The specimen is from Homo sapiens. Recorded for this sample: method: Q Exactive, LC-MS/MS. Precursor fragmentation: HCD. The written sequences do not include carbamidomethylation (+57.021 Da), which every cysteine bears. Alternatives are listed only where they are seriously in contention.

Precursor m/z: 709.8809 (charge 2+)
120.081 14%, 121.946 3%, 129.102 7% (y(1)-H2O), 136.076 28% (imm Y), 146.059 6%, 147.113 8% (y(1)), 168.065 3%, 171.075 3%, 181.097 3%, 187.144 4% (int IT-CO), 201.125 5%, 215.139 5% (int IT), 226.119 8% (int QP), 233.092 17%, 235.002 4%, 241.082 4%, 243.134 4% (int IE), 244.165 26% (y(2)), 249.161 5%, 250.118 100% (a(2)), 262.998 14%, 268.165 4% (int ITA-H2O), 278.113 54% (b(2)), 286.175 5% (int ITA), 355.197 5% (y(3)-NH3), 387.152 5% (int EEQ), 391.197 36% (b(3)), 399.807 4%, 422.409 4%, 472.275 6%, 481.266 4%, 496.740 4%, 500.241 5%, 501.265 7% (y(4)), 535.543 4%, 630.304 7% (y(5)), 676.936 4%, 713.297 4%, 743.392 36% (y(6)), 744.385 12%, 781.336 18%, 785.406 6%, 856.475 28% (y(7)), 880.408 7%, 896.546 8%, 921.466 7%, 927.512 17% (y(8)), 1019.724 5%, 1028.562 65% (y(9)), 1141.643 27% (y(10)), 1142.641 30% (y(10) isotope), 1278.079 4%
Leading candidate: NYITAIIEEQPK, 99%
Formula: C64H103N15O21 | Theoretical neutral mass: 1417.7453 Da | Share of listed intensity explained: 73% | Bond coverage: 9 of 11 | Source protein: Protein farnesyltransferase/geranylgeranyltransferase type-1 subunit alpha (FNTA, P49354) | Position in protein: 153-164 | Taxon: Homo sapiens | Precursor neutral mass: 1417.747 Da | Order not shown by the fragments: N1-Y2, E9-Q10